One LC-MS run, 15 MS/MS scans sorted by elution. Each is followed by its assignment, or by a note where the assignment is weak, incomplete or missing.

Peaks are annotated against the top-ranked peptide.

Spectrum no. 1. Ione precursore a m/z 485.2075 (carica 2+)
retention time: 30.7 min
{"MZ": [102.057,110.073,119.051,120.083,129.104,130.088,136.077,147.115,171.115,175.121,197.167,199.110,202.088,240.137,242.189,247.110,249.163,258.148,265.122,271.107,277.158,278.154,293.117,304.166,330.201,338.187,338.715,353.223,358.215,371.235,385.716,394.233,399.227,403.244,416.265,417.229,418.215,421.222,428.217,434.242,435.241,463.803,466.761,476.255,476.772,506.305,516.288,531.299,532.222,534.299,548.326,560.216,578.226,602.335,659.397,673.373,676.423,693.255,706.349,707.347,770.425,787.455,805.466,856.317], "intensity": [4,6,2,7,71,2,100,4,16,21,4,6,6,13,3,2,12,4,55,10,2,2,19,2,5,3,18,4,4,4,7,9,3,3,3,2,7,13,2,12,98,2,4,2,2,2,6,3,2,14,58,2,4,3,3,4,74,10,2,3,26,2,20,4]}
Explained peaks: y2 +HD (271.107), y5 +GSY (578.226), y6 +D (693.255), y7 +Y (856.317), b2 +LY (277.158), y5-18 (560.216), a2 (249.163), immonium H (110.073), immonium Y (136.077)
Proposed peptide: LYDGSYHD
Match probability: 0.55
Not ruled out: none of these, probability 0.45
Measured neutral mass: 968.400 Da

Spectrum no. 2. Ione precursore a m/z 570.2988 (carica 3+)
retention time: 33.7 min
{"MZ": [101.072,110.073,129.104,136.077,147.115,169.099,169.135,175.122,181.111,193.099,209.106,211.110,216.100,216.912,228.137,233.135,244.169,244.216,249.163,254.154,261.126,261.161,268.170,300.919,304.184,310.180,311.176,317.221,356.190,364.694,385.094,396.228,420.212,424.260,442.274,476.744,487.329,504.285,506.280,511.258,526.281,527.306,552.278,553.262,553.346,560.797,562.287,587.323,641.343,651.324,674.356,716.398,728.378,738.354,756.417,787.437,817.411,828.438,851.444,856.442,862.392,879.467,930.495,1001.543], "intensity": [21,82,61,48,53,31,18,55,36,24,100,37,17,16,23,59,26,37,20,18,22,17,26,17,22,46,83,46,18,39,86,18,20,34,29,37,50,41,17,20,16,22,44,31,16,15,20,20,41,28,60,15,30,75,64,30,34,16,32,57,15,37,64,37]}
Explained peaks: y1 +R (175.122), y4 +TLD (504.285), y5 +M[+15.9949] (651.324), y6 +S (738.354), y7 +L (851.444), b4 (527.306), b5 +N (641.343), b6 +S (728.378), b6^2 (364.694), b7 +Q (856.442), y5-64 (587.323), y6-64 (674.356), y7-64 (787.437), b7-17^2 (420.212), immonium Q (101.072)
Proposed peptide: LREQNSQLSM[+15.9949]TLDR via the M+2 peak
Match probability: 0.99
Bonds covered: 8 of 13
Measured neutral mass: 1707.875 Da (M+2 peak)

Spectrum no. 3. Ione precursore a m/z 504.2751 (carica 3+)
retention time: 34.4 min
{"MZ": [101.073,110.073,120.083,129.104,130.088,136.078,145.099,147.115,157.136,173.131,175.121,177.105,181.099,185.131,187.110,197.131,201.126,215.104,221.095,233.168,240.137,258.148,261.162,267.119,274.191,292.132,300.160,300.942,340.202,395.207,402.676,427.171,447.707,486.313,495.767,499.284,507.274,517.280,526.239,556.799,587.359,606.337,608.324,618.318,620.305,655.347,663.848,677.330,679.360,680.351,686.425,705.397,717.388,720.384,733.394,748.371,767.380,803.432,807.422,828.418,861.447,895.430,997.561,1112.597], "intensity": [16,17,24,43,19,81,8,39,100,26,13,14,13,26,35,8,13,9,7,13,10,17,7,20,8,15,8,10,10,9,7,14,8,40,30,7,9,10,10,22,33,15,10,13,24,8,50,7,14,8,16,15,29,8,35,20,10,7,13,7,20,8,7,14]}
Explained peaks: y1 +K (147.115), y6 (606.337), b2^2 +KK (129.104), b6 (677.330), y1-17 (130.088)
Proposed peptide: KKDSSMVQAAM[+15.9949]AVK via the M+1 peak
Match probability: 0.35
Not ruled out: ADVIDNKKYAVM[+15.9949]K, probability 0.05; none of these, probability 0.60
Different peptides fit this precursor.
Measured neutral mass: 1509.803 Da (M+1 peak)

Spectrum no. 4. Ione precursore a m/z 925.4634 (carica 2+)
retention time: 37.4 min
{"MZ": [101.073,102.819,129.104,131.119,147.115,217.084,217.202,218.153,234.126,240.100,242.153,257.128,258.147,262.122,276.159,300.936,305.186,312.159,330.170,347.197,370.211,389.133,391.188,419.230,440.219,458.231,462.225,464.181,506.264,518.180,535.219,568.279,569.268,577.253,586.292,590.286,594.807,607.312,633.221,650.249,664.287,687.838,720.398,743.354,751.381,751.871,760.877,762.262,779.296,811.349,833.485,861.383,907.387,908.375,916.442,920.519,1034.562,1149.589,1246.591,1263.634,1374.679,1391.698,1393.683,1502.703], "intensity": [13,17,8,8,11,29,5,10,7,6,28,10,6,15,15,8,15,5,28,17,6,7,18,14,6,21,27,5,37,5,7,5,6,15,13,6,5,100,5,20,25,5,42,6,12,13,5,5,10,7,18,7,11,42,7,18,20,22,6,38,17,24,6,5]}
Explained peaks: y1 +K (147.115), y2 +A (218.153), y3 +S (305.186), y4 +N (419.230), y5 +S (506.264), y6 +T (607.312), y7 +I (720.398), y8 +L (833.485), y9 +S (920.519), y10 +N (1034.562), y11 +D (1149.589), y12 +N (1263.634), y13 +Q (1391.698), b2 +TD (217.084), b3 +L (330.170), b4 +Q (458.231), b5 +Q (586.292), y1-18 (129.104), y6-17 (590.286), y13-17 (1374.679), y13-17^2 (687.838), y14-18^2 (751.381), y14-17^2 (751.871), b3-18 (312.159), b4-18 (440.219), b5-18 (568.279), b5-17 (569.268), precursor-17^2 (916.442), internal-LQ (242.153), internal-QQ (257.128), internal-LQQ (370.211), immonium Q (101.073)
Proposed peptide: TDLQQNDNSLITSNSAK via the M+1 peak
Match probability: 0.99
Bonds covered: 15 of 16
Measured neutral mass: 1848.912 Da (M+1 peak)

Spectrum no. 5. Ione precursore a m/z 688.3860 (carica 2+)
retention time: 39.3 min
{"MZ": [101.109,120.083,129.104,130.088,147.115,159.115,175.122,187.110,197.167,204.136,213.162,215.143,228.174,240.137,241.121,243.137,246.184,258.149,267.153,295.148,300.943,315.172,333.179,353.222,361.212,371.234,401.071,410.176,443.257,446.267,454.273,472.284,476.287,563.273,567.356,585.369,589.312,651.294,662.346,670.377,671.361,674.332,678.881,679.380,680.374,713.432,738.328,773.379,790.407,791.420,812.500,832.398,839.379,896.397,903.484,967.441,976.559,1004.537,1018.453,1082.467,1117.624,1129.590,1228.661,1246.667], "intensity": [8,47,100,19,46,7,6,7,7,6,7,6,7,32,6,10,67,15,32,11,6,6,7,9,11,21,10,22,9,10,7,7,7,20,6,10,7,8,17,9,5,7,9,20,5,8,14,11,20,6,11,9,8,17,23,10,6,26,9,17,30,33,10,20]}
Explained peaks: y1 +K (147.115), y2 +V (246.184), y3 +D (361.212), y5 +SD (563.273), y6 +V (662.346), y7 +Q (790.407), y8 +L (903.484), y9 +T (1004.537), y10 +L (1117.624), y11 +E (1246.667), b2 +KE (258.149), b3 +L (371.234), b4 +T (472.284), b5 +L (585.369), b6 +Q (713.432), b7 +V (812.500), b10 +SDD (1129.590), b11 +V (1228.661), y1-18 (129.104), y1-17 (130.088), y2-18 (228.174), y7-17 (773.379), b2-18 (240.137), b2-17 (241.121), b3-18 (353.222), b4-18 (454.273), b5-18 (567.356), a1 (101.109), precursor-18^2 (678.881), precursor-17^2 (679.380), internal-VS-28 (159.115), internal-VS (187.110), internal-LT (215.143), internal-EL (243.137), internal-QVS (315.172)
Proposed peptide: KELTLQVSDDVK via the M+1 peak
Match probability: 0.99
Bonds covered: 10 of 11
Measured neutral mass: 1374.757 Da (M+1 peak)

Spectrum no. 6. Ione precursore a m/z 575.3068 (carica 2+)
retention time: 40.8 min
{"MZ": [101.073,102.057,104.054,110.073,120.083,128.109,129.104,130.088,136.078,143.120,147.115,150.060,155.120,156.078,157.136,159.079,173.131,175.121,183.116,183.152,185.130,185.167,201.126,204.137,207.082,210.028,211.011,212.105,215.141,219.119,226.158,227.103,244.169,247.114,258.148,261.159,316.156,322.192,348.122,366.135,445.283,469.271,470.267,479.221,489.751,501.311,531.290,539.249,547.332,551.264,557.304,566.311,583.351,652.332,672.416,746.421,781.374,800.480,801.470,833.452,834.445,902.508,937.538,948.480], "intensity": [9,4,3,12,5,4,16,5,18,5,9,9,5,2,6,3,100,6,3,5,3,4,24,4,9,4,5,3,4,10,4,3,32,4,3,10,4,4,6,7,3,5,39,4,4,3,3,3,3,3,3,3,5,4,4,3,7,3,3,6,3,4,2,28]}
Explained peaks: y1 +K (147.115), y2 +N (261.159), y4 +IA (445.283), y8 (902.508), b2 +M[+15.9949]V (247.114), y1-18 (129.104), y1-17 (130.088), b2-64 (183.116), a2 (219.119), immonium Q (101.073), immonium M (104.054)
Proposed peptide: M[+15.9949]VTIQDIANK via the M+1 peak
Match probability: 0.40
Not ruled out: none of these, probability 0.60
Measured neutral mass: 1148.599 Da (M+1 peak)

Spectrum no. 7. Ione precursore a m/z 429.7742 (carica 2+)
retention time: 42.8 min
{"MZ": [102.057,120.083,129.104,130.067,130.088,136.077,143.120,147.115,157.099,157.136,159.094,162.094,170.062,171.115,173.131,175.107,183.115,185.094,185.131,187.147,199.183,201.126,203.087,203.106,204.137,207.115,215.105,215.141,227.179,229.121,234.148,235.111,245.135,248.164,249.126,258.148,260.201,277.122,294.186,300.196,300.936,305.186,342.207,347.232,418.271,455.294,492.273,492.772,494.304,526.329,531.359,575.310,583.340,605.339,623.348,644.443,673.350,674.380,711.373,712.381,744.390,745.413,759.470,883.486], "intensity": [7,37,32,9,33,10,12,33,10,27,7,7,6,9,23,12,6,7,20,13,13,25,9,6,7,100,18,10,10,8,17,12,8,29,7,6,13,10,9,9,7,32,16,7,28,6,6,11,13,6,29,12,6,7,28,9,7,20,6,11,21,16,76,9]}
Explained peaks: y1 +K (147.115), y2 +S (234.148), y3 +A (305.186), y4 +I (418.271), y5 +I (531.359), y6 +L (644.443), y7 +N[+0.9840] (759.470), b2 +VN[+0.9840] (215.105), y1-18 (129.104), y1-17 (130.088), y4-17^2 (201.126), a3 (300.196), internal-N[+0.9840]LI (342.207), internal-N[+0.9840]LII (455.294)
Proposed peptide: VN[+0.9840]LIIASK
Match probability: 0.99
Bonds covered: 7 of 7
Measured neutral mass: 857.534 Da

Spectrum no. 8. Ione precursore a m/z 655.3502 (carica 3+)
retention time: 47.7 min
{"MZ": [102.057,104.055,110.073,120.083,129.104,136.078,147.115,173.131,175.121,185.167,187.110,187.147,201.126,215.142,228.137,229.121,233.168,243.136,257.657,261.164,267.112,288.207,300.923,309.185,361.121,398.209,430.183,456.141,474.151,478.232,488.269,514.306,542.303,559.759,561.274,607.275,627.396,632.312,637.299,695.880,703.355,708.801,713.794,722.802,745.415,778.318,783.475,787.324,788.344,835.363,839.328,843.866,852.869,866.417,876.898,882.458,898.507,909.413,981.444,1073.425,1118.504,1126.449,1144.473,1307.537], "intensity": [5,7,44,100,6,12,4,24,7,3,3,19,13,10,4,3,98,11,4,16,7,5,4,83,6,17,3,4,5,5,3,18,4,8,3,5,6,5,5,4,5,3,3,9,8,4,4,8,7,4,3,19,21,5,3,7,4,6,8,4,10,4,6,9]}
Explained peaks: y1 +R (175.121), y2 +L (288.207), y4 +PE (514.306), y4^2 (257.657), y5 +I (627.396), y7 +GV (783.475), y8 +N[+0.9840] (898.507), y15^2 (882.458), b2 +TV (201.126), a2 (173.131), immonium E (102.057), immonium M (104.055), immonium Y (136.078)
Proposed peptide: TVAM[+15.9949]INKYEN[+0.9840]GVIPELR
Match probability: 0.60
Not ruled out: none of these, probability 0.40
Measured neutral mass: 1963.029 Da

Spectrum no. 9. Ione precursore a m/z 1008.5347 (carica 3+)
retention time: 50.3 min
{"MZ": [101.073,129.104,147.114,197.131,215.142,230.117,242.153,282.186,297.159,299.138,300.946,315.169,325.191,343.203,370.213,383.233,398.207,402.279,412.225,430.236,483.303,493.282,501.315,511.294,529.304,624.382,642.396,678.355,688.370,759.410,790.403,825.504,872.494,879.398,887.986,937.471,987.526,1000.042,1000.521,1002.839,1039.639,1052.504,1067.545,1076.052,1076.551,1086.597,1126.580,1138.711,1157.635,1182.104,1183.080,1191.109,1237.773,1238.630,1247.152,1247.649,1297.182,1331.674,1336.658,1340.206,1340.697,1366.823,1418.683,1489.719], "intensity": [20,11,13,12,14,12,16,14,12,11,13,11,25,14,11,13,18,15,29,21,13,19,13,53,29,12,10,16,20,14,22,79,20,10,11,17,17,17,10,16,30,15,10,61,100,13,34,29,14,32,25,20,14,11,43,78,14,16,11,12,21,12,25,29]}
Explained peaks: y1 +K (147.114), y4 +ALA (402.279), y7 +GND (688.370), y8 +A (759.410), y9 +L (872.494), y10 +D (987.526), y11 +V (1086.597), y12 +A (1157.635), y22^2 (1076.052), y23^2 +T (1126.580), y25^2 +IQ (1247.152), y27^2 +SV (1340.206), b2 +LT (215.142), b3 +Q (343.203), b4 +S (430.236), b5 +V (529.304), b6 +I (642.396), y1-18 (129.104), y22-17^2 (1067.545), y24-17^2 (1182.104), y25-17^2 (1238.630), y27-17^2 (1331.674), b2-18 (197.131), b3-18 (325.191), b4-18 (412.225), b5-18 (511.294), b6-18 (624.382), internal-GLA (242.153), internal-QSV-18 (297.159), internal-QSV (315.169), immonium Q (101.073), y22^2 13C (1076.551), y25^2 13C (1247.649), y27^2 13C (1340.697)
Proposed peptide: LTQSVIQTPGSSEHQTGLAVDLAGNDALAK via the M+2 peak
Match probability: 0.70
Not ruled out: LTQSVIQ[+0.9840]TPGSSEHQTGLAVDLAGNDALAK via the M+1 peak, probability 0.15; none of these, probability 0.15
The extra dalton could be deamidation or an isotope peak.
Measured neutral mass: 3022.582 Da (M+2 peak)

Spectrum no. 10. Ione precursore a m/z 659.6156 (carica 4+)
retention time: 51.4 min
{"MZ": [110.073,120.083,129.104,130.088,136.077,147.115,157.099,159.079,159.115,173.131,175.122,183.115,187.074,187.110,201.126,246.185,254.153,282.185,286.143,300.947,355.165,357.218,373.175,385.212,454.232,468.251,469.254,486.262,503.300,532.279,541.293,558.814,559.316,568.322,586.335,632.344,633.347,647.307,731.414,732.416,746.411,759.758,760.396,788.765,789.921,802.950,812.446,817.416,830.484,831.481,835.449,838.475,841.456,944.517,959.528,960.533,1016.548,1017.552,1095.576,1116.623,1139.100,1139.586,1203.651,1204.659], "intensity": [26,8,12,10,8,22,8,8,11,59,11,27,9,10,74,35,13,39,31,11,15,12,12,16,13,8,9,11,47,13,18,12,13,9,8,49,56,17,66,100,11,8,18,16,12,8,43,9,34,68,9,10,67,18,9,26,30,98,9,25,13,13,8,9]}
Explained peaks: y1 +K (147.115), y2 +V (246.185), y5 +GND (532.279), y6 +N[+0.9840] (647.307), y7 +L (760.396), y9 +LA (944.517), y10^2 +H (541.293), y21^3 (759.758), y22^3 +S (788.765), y23^3 +A (812.446), y24^3 +S (841.456), b2 +IS (201.126), y1-18 (129.104), y1-17 (130.088), b2-18 (183.115), b3-18 (254.153), a2 (173.131), internal-LN[+0.9840]G (286.143), immonium H (110.073)
Proposed peptide: ISASTQESRPILTGIHLALN[+0.9840]GNDVK
Match probability: 0.98
Bonds covered: 11 of 24
Measured neutral mass: 2634.433 Da

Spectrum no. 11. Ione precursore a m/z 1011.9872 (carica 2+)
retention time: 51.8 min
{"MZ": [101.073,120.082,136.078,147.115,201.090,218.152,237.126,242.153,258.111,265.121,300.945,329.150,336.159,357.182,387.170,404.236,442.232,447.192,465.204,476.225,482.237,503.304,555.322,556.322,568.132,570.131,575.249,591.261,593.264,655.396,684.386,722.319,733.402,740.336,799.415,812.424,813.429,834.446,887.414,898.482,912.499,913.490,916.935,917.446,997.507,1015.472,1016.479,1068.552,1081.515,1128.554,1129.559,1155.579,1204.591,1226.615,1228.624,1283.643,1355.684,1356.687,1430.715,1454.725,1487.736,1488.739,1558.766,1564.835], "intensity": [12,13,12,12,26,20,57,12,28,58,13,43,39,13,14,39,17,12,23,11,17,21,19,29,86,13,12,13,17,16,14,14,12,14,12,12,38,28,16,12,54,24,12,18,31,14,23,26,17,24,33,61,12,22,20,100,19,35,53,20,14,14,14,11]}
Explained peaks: y4 (482.237), y8 (887.414), y9 +Q (1015.472), y10 +L (1128.554), y13 +GAV (1355.684), b3-18 (258.111), immonium Q (101.073), immonium Y (136.078), y9 13C (1016.479), y10 13C (1129.559), y13 13C (1356.687)
Proposed peptide: SSTGAMMGAVLQANGYSYGR via the M+2 peak
Match probability: 0.65
Not ruled out: none of these, probability 0.35
Measured neutral mass: 2021.960 Da (M+2 peak)

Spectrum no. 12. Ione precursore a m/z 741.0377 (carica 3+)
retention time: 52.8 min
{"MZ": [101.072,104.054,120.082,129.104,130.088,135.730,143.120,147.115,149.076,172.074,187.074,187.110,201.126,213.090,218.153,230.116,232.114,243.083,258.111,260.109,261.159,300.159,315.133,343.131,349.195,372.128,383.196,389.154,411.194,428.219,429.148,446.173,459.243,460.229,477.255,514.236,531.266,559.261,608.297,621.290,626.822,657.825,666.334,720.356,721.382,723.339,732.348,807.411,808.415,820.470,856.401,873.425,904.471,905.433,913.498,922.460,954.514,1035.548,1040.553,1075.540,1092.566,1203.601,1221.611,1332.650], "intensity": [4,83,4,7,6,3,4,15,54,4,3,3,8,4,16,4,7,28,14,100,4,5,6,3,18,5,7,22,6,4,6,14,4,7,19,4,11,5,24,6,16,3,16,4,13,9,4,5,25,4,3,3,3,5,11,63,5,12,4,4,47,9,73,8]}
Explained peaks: y1 +K (147.115), y2 +N (261.159), y7 (807.411), b2 +NG (172.074), y1-18 (129.104), y1-17 (130.088), immonium Q (101.072), immonium F (120.082), y7 13C (808.415)
Proposed peptide: NGNGYTQEVSHLIGQDFVNK via the M+1 peak
Match probability: 0.50
Not ruled out: NGN[+0.9840]GYTQEVSHLIGQDFVNK, probability 0.05; none of these, probability 0.45
The extra dalton could be deamidation or an isotope peak.
Measured neutral mass: 2220.091 Da (M+1 peak)

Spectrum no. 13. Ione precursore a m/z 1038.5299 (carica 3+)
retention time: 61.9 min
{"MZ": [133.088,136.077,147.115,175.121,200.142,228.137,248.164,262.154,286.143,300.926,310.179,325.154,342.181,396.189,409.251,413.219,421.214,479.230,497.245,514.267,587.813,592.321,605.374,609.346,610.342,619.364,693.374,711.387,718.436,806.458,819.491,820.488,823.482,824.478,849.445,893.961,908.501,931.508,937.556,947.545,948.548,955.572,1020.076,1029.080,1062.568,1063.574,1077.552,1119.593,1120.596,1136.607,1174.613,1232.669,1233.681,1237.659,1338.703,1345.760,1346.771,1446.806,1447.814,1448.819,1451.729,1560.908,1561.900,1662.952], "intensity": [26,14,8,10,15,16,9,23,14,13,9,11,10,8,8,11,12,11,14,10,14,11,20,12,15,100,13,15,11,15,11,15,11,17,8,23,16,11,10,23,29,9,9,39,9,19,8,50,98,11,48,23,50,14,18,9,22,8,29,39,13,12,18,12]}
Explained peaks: y1 +K (147.115), y2 +T (248.164), y5 +PFI (605.374), y7 +DE (849.445), y9 +DI (1077.552), y10 +P (1174.613), y10^2 (587.813), y12 +NY (1451.729), immonium Y (136.077)
Proposed peptide: QLDEYLTTGNIINSVNYPDIDEPFITK via the M+1 peak
Match probability: 0.75
Not ruled out: QLDEYLTTGN[+0.9840]IINSVNYPDIDEPFITK, probability 0.10; QLDEYLTTGNIIN[+0.9840]SVNYPDIDEPFITK, probability 0.05
The extra dalton could be deamidation or an isotope peak.
Measured neutral mass: 3112.568 Da (M+1 peak)

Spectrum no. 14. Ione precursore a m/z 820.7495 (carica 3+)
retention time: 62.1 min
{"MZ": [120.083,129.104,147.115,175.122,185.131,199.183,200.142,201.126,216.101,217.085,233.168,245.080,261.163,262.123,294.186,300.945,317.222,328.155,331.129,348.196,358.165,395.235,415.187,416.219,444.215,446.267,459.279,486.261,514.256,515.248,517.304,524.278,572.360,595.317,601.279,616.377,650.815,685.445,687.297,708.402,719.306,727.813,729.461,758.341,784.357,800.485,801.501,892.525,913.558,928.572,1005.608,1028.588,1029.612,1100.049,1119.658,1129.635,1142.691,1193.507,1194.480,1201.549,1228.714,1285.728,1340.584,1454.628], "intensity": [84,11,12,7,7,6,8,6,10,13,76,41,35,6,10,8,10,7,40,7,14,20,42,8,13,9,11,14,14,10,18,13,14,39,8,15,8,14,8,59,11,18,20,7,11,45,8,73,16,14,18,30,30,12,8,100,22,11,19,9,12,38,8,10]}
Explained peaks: y1 +K (147.115), y2 +F (294.186), y3 +T (395.235), y4 +E (524.278), y5 +A (595.317), y6 +I (708.402), y8 +AI (892.525), y9 +L (1005.608), y10 +N (1119.658), y19^2 (1100.049), b2 +FL (261.163), b3 +S (348.196), b10 (1193.507), b11 +F (1340.584), b12 +N (1454.628), b12^2 (727.813), b13^2 +L (784.357), y1-18 (129.104), b12-17^2 (719.306), a2 (233.168), internal-LA (185.131), internal-LS (201.126), internal-SE (217.085), internal-FN (262.123), internal-SEN (331.129), internal-LSEN (444.215), immonium F (120.083)
Proposed peptide: FLSENEKDDDFNLAIIAETFK via the M+1 peak
Match probability: 0.99
Bonds covered: 12 of 20
Measured neutral mass: 2459.227 Da (M+1 peak)

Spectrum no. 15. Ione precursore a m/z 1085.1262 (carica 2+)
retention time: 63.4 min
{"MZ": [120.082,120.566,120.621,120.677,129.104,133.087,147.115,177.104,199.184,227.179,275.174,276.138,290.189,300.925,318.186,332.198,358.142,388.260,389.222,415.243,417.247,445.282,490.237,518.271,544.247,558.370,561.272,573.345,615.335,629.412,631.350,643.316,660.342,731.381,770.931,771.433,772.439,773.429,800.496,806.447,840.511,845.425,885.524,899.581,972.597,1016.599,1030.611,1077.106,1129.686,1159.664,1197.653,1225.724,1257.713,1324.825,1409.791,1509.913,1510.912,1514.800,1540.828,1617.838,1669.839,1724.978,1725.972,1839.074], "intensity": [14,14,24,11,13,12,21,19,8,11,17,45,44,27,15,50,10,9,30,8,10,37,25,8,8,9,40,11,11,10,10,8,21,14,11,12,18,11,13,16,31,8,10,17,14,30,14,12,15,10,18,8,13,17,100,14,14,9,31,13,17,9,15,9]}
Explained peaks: y1 +K (147.115), y3 +GA (275.174), y4 +G (332.198), y5 +I (445.282), y6 +I (558.370), y7 +A (629.412), y10 +PFV (972.597), y13 +PVR (1324.825), y15 +AN (1509.913), y17^2 +AV (840.511), b2 +[+57.0215]-FL (318.186), b4 +GD (490.237), b5 +A (561.272), b6 +V (660.342), b7 +A (731.381), b8 +N (845.425), b11 +PVR (1197.653), b14 +PFV (1540.828), b14^2 (770.931), b15^2 +A (806.447), b16 +I (1724.978), y1-18 (129.104), a1 (177.104), a2 (290.189), internal-II-28 (199.184), internal-II (227.179), internal-PFVA (415.243), immonium F (120.082), b14^2 13C (771.433), y15 13C (1510.912), b16 13C (1725.972)
Proposed peptide: [+57.0215]-FLGDAVANPVRPFVAIIGGAK
Match probability: 0.65
Not ruled out: none of these, probability 0.35
Measured neutral mass: 2168.238 Da

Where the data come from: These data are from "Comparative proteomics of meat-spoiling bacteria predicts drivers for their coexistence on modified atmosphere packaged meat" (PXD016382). Cleaved with trypsin. Spectra from Q Exactive HF-X, fragmentation method HCD.